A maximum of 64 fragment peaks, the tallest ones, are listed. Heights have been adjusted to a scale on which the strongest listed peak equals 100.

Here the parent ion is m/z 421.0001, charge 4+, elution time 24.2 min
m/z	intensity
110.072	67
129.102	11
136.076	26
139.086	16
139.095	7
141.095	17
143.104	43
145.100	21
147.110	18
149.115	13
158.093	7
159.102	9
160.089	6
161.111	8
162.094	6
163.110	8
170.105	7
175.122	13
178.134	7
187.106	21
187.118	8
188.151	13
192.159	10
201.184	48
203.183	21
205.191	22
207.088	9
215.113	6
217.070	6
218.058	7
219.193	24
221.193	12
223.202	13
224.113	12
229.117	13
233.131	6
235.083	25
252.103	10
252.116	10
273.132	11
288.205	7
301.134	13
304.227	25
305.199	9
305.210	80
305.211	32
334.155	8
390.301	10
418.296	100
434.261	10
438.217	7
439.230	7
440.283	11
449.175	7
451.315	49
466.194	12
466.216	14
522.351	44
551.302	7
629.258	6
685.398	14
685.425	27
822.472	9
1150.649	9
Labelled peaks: y1 +K[iTRAQ8plex] = 451.315, y2 +A = 522.351, y4 +HY = 822.472, b1 +[iTRAQ8plex]-L = 418.296, a1 = 390.301, imm. H = 110.072, imm. Y = 136.076, tag ion = 305.210
Peptide: [iTRAQ8plex]-LIDVNHYAK[iTRAQ8plex] 99%
Modifications: an iTRAQ 8-plex tag on the N-terminus and an iTRAQ 8-plex tag on K9; Elemental formula: C63[13C]14H125N19[15N]2O20; Theoretical neutral mass: 1679.9820 Da; Bonds covered: 4 of 8; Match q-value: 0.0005; Source protein: Spectrin alpha, non-erythrocytic 1 (SPTAN1, A0ABI8AFI9); Organism: Felis catus; Order not shown by the fragments: I2-N5, H6-Y7

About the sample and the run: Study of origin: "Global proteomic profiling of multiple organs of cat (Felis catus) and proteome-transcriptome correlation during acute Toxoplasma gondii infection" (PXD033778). The specimen is from Felis catus. Sample details: time: 7 days post-infection. enzyme=trypsin. Run on TripleTOF 5600.